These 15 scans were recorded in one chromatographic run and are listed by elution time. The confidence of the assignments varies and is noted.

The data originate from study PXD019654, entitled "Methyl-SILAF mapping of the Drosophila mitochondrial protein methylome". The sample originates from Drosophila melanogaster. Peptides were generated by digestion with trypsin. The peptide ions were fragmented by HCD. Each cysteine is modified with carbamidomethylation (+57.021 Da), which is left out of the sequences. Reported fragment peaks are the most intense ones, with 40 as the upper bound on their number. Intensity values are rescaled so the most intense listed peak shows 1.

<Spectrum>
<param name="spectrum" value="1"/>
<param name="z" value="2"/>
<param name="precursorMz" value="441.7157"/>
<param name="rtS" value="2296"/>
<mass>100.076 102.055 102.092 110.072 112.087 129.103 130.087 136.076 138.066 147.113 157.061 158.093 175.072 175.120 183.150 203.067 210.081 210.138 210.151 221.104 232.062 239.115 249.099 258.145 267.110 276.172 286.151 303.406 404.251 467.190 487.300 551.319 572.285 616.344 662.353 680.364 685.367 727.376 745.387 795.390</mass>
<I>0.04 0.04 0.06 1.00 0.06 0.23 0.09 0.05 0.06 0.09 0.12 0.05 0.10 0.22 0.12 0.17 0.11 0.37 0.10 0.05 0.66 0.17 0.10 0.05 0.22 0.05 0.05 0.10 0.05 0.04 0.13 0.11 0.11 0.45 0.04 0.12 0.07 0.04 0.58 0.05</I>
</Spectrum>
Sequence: SDEFKEK
P(correct): 90%
Precursor error: +4.3 ppm | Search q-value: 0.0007 | Order taken from the database: K5-E6
Peak annotations:
mz,ion
129.10,y1-H2O
203.07,b2
680.36,y5
551.32,y4
175.07,a2
147.11,y1
130.09,y1-NH3
404.25,y3
795.39,y6
258.15,y2-H2O
102.06,Imm-E
662.35,y5-H2O

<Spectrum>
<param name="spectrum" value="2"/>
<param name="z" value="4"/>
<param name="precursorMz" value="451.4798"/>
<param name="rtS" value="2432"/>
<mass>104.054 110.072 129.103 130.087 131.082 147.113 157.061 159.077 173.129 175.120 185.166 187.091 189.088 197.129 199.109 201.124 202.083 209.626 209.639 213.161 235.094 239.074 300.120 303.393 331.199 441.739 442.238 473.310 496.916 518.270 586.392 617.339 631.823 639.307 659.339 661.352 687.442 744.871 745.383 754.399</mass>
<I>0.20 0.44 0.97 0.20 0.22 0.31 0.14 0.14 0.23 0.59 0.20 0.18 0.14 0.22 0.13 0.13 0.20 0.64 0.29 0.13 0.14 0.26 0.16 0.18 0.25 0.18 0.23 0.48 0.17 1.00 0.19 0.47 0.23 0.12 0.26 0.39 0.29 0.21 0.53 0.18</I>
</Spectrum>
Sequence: LSNPEHNKEHVGSAQR
P(correct): 90%
Precursor error: +4.5 ppm | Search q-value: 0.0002 | Order taken from the database: L1-S2, P4-E5, H6-E9, G12-Q15
Peak annotations:
mz,ion
518.27,y5
175.12,y1
617.34,y6
110.07,Imm-H
631.82,y11^2+
173.13,a2
744.87,y13^2+
754.40,y7
496.92,y13^3+
201.12,b2

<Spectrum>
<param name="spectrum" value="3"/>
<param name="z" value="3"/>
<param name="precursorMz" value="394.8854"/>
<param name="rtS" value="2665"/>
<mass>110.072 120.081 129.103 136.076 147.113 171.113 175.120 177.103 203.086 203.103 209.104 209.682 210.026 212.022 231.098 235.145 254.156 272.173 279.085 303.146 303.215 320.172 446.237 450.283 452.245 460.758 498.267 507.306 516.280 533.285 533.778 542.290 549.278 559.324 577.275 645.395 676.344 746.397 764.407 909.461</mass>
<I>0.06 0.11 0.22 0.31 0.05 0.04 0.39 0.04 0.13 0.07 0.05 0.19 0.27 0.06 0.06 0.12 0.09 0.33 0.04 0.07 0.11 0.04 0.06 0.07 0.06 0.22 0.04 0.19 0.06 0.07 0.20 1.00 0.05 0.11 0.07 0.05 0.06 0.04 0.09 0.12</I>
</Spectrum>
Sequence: VYRQEGFKR
P(correct): 99%
Precursor error: +3.2 ppm | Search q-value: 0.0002 | Order taken from the database: Q4-E5
Peak annotations:
mz,ion
542.29,y8^2+
175.12,y1
136.08,Imm-Y
460.76,y7^2+
533.78,y8-NH3^2+
507.31,y4
235.15,a2
303.22,y2
120.08,Imm-F
254.16,y4^2+
764.41,y6
450.28,y3
533.29,y8-H2O^2+
577.28,internal YRQE
676.34,b5
452.25,y7-NH3^2+
320.17,internal YR
746.40,y6-H2O

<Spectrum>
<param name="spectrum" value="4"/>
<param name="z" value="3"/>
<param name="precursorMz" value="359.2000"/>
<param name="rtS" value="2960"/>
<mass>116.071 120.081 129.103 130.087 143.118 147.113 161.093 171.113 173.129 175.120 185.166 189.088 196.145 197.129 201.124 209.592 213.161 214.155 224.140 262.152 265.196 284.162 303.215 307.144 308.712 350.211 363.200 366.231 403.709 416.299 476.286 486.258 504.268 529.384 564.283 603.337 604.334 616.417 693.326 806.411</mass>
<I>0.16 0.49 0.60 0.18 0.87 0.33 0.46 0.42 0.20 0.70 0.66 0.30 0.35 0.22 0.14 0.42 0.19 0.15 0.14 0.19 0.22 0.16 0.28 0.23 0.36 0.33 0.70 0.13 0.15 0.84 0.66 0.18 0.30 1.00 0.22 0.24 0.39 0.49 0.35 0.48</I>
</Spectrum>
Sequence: VAVLEKECK
P(correct): 99%
Precursor error: +3.6 ppm | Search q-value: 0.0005 | Order taken from the database: V1-A2, K6-E7
Peak annotations:
mz,ion
143.12,a2
129.10,y1-H2O
806.41,y6
209.59,y3-H2O^2+
171.11,b2
693.33,y5
147.11,y1
307.14,y2
564.28,y4
130.09,y1-NH3
403.71,y6^2+

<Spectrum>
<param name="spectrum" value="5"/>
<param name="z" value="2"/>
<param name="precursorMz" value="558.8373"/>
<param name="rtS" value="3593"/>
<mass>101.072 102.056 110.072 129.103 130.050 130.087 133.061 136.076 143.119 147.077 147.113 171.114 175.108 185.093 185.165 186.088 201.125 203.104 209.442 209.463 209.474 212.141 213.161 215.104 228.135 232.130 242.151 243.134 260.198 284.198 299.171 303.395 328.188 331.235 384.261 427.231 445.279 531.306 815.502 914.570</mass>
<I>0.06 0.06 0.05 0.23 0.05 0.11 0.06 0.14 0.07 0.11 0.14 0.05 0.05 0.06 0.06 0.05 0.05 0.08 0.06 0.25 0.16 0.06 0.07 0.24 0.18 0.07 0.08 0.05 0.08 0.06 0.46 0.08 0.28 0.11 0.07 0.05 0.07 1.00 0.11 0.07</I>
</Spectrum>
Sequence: TTVALINEKK
P(correct): 90%
Precursor error: +4.5 ppm | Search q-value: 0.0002 | Order taken from the database: A4-K9
Peak annotations:
mz,ion
129.10,y1-H2O
147.11,y1
815.50,y7
130.09,y1-NH3
203.10,b2
914.57,y8
102.06,Imm-E
185.09,b2-H2O
175.11,a2

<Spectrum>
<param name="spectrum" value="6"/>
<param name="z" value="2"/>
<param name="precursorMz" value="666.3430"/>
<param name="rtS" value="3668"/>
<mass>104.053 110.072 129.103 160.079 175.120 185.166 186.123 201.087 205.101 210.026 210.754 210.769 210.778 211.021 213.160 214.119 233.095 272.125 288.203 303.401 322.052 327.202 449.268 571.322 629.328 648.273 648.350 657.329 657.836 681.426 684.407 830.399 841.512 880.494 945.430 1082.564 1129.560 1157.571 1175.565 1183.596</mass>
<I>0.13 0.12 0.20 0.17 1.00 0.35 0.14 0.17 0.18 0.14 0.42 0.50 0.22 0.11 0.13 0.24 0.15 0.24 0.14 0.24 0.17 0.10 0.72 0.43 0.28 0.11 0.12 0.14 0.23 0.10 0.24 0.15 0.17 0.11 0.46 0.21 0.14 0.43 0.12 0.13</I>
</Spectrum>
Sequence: MTSDGRLPVAER
P(correct): 90%
Precursor error: +3.8 ppm | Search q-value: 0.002 | Order taken from the database: M1-T2, S3-D4, G5-R6, P8-E11
Peak annotations:
mz,ion
175.12,y1
449.27,y8^2+
1157.57,b11
571.32,y5
684.41,y6
657.84,precursor-NH3^2+
1082.56,y10-NH3
205.10,a2
201.09,internal AE
233.10,b2
104.05,Imm-M
648.27,b6

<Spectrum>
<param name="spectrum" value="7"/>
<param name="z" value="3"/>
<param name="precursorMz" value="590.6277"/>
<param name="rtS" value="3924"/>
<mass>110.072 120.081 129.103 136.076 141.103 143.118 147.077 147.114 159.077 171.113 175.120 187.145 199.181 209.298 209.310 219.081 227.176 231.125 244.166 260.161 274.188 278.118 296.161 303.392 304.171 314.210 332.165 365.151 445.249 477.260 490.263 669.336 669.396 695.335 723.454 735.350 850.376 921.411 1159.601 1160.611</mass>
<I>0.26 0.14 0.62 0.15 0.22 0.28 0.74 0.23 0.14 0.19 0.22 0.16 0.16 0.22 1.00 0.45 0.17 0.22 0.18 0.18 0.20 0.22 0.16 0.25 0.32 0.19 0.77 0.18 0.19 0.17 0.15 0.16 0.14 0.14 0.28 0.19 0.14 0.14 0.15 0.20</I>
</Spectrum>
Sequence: KLNIEHNADNMSEVR
P(correct): 90%
Precursor error: +4.9 ppm | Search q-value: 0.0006 | Order taken from the database: K1-N7, N10-M11, S12-E13
Peak annotations:
mz,ion
110.07,Imm-H
175.12,y1
274.19,y2
735.35,y6
490.26,y4
921.41,y8
850.38,y7

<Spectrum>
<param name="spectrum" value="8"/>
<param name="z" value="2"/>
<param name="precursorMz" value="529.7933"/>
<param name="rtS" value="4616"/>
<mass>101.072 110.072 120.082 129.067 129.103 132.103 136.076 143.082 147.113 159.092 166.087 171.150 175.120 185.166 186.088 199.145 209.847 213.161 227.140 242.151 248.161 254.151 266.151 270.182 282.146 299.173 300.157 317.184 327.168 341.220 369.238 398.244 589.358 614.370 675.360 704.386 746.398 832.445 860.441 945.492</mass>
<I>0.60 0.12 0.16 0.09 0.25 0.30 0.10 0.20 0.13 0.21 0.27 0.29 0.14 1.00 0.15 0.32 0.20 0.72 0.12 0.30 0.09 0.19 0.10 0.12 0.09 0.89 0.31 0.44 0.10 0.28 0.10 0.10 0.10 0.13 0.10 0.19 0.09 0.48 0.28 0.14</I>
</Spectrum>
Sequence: VVNATGVWGR
P(correct): 90%
Precursor error: +4.9 ppm | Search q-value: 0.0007 | Order taken from the database: T5-G9
Peak annotations:
mz,ion
199.15,b2
171.15,a2
860.44,y8
159.09,Imm-W
175.12,y1
675.36,y6
746.40,y7

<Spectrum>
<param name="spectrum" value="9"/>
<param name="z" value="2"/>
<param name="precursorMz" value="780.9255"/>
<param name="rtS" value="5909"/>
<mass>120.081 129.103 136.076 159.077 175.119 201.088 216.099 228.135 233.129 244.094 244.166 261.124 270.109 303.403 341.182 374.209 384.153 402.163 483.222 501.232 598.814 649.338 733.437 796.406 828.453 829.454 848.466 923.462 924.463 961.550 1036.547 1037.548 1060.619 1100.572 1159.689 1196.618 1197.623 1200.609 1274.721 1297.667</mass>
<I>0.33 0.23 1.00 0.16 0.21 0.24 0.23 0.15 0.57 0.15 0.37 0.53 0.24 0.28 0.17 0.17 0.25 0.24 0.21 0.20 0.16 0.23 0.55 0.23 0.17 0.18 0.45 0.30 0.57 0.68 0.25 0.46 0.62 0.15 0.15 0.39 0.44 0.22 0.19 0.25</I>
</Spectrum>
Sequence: SAGADVVLDGYRIPK
P(correct): 99%
Precursor error: +3.6 ppm | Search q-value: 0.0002 | Order taken from the database: S1-A2, G10-I13, P14-K15
Peak annotations:
mz,ion
136.08,Imm-Y
961.55,y8
1060.62,y9
733.44,y6
848.47,y7
244.17,y2
384.15,b5-H2O
402.16,b5
129.10,y1-H2O
216.10,b3
483.22,b6-H2O
501.23,b6
1274.72,y11
159.08,b2
244.09,internal GAD
1159.69,y10

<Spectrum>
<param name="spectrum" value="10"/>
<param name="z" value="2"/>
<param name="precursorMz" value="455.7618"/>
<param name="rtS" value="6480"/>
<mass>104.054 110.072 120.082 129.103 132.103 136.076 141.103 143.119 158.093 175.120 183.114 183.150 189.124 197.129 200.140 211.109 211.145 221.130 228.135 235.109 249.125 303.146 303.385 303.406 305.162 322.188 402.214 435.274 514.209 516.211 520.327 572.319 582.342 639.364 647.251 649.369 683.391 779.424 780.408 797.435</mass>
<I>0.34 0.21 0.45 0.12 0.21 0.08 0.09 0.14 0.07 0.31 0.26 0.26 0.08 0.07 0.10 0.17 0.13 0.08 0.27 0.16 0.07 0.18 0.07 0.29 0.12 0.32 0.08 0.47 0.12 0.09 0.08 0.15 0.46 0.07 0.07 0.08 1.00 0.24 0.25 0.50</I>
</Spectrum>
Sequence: LNTFLFR
P(correct): 99%
Precursor error: +2.0 ppm | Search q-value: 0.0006 | Order taken from the database: none
Peak annotations:
mz,ion
683.39,y5
797.44,y6
435.27,y3
582.34,y4
120.08,Imm-F
322.19,y2
175.12,y1
228.14,b2
780.41,y6-NH3
779.42,y6-H2O
211.11,b2-NH3
305.16,y2-NH3
200.14,a2
221.13,internal TF-CO
158.09,y1-NH3
249.13,internal TF

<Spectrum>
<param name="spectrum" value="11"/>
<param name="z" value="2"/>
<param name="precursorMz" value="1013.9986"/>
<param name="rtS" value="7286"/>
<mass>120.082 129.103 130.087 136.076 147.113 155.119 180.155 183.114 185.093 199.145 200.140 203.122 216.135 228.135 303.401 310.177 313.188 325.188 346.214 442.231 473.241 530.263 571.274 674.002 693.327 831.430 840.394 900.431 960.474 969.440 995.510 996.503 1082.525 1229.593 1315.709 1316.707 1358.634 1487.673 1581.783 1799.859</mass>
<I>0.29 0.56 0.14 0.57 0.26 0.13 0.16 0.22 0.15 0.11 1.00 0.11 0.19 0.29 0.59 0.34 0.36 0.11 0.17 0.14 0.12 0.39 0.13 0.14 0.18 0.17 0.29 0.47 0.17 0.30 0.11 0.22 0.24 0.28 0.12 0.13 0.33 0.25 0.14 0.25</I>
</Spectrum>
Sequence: NLPSKEEFLEFYGYYK
P(correct): 99%
Precursor error: +5.1 ppm | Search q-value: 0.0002 | Order taken from the database: N1-L2, S4-K5
Peak annotations:
mz,ion
200.14,a2
136.08,Imm-Y
129.10,y1-H2O
900.43,y14^2+
530.26,y4
313.19,internal PSK
310.18,y2
1358.63,y10
969.44,y7
840.39,y6
228.14,b2
120.08,Imm-F
1229.59,y9
147.11,y1
1487.67,y11
1799.86,y14
1082.53,y8
216.14,internal SK
693.33,y5
185.09,internal PS
442.23,internal PSKE
130.09,y1-NH3
571.27,internal PSKEE
473.24,y3
325.19,b3

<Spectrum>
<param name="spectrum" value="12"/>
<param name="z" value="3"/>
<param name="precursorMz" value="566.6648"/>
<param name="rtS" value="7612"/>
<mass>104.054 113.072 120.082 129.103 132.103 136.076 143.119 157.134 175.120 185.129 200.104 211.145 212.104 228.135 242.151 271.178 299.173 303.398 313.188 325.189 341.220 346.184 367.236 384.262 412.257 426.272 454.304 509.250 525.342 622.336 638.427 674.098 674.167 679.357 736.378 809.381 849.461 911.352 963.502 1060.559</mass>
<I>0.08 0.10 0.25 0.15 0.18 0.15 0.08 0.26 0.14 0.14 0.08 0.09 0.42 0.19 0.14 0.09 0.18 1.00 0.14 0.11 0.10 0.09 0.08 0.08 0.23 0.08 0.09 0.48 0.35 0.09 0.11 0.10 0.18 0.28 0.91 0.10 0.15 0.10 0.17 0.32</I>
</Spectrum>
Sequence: IAGAVILPNLGGIYNGR
P(correct): 99%
Precursor error: +6.0 ppm | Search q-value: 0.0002 | Order taken from the database: I1-A2, N15-G16
Peak annotations:
mz,ion
736.38,y7
509.25,y4
212.10,internal PN
525.34,b6
1060.56,y10
679.36,y6
157.13,a2
412.26,b5
228.14,internal NL
299.17,internal AGAV
963.50,y9
136.08,Imm-Y
849.46,y8
242.15,b3
313.19,b4
185.13,b2
175.12,y1
325.19,internal LPN
638.43,b7
341.22,internal GAVI
346.18,y3
211.15,internal LP
622.34,y5
200.10,internal AGA
384.26,a5

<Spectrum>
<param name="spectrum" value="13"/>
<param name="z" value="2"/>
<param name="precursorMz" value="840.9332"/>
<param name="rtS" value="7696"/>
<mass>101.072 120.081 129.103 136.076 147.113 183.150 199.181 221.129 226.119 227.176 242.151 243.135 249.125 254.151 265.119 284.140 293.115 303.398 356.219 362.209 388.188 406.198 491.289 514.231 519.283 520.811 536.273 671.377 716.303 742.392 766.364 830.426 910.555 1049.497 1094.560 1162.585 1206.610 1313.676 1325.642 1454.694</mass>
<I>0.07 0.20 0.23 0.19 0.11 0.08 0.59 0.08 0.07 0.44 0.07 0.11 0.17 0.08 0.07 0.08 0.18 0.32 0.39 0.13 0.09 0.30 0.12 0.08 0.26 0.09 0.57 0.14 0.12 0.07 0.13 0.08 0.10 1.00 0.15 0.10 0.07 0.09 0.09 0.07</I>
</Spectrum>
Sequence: LIEYLPWTEPYEK
P(correct): 99%
Precursor error: +4.3 ppm | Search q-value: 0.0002 | Order taken from the database: P6-W7, T8-E9, P10-E12
Peak annotations:
mz,ion
1049.50,y8
199.18,a2
536.27,y4
227.18,b2
356.22,b3
406.20,internal IEY
519.28,b4
129.10,y1-H2O
136.08,Imm-Y
293.12,internal EY
766.36,y6
491.29,a4
243.14,internal IE
147.11,y1
1162.59,y9
1325.64,y10
388.19,internal IEY-H2O
514.23,internal PWTE
284.14,internal PW
1454.69,y11
265.12,internal EY-CO

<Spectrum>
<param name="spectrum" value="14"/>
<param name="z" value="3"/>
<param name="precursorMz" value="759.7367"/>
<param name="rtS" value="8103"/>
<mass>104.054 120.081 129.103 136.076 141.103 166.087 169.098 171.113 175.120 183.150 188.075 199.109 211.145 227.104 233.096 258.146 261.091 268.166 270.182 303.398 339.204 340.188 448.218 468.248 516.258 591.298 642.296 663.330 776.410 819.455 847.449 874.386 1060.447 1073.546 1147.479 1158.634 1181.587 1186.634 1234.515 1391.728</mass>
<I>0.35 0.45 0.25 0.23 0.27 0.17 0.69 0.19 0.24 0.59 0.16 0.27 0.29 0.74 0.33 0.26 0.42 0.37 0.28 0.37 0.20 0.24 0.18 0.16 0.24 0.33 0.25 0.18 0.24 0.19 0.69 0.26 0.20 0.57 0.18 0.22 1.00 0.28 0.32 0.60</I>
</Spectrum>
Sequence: MESGLVIGVPIPEEFAADKFK
P(correct): 60%
Peak annotations:
mz,ion
1181.59,y10
1391.73,y12
120.08,Imm-F
261.09,b2
104.05,Imm-M
591.30,y10^2+
233.10,a2
270.18,internal GLV
258.15,internal SGL
129.10,y1-H2O
340.19,internal IPE

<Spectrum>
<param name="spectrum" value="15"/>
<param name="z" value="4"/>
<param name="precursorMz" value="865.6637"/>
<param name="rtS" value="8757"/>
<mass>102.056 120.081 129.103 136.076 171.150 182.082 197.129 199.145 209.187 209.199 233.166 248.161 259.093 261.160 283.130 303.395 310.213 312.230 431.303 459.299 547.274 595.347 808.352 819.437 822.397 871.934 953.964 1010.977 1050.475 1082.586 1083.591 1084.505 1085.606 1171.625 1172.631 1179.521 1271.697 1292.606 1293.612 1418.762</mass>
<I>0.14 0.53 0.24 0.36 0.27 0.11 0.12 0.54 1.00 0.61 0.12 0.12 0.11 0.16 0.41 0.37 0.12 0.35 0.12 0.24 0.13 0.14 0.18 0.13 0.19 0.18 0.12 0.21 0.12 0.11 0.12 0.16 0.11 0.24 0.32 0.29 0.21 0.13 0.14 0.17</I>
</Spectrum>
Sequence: SKTTETCIEELFDYVAELDHCVSHSLFTK
P(correct): 90%
Precursor error: +7.1 ppm | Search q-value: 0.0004 | Order taken from the database: S1-E5, T6-C7, I8-E9, D13-Y14, A16-V22, S23-H24, S25-F27, T28-K29
Peak annotations:
mz,ion
120.08,Imm-F
136.08,Imm-Y
1179.52,b10
129.10,y1-H2O
1010.98,y17^2+
822.40,y14^2+
871.93,y15^2+
808.35,b7
1084.51,y18^2+
1293.61,b11 isotope
102.06,Imm-E
595.35,y5
819.44,y7
547.27,b5
1292.61,b11
1050.48,b9
248.16,y2